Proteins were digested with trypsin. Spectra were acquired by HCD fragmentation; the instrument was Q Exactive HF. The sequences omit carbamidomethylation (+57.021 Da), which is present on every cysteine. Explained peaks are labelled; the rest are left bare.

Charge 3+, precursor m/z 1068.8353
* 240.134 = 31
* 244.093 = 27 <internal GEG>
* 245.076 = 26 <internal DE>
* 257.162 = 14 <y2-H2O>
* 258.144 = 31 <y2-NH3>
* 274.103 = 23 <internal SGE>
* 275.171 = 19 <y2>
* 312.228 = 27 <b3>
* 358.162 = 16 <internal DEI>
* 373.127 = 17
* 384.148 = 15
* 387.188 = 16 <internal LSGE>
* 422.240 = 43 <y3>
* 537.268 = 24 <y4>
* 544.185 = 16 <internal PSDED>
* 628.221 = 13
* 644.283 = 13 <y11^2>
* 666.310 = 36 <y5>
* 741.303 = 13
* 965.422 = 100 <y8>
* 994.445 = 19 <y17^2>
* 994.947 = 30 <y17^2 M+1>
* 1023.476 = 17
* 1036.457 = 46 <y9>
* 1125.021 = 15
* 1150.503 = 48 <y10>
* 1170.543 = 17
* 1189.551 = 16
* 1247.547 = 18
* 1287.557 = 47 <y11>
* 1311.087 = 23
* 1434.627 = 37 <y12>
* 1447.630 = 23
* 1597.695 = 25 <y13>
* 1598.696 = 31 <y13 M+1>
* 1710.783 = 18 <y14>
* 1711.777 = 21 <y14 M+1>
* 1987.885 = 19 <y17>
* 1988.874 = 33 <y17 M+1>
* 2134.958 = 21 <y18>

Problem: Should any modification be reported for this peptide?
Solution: No, none.

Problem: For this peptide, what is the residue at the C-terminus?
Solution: Residue: lysine (K).

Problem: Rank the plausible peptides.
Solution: {"VVLSGEGADEIFGGYLYFHNAPSDEDFQK": "confident, 99%"}

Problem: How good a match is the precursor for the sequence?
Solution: Theoretical m/z = 1068.8314, thus error = +3.6 ppm.

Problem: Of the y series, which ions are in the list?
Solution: y2, y3, y4, y5, y8, y9, y10, y11, y12, y13, y14, y17 and y18.

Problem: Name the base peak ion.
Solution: The annotation at m/z 965.422 is y8, which stands for the last 8 residues (PSDEDFQK), charge 1+.

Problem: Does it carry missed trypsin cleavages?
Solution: No missed sites.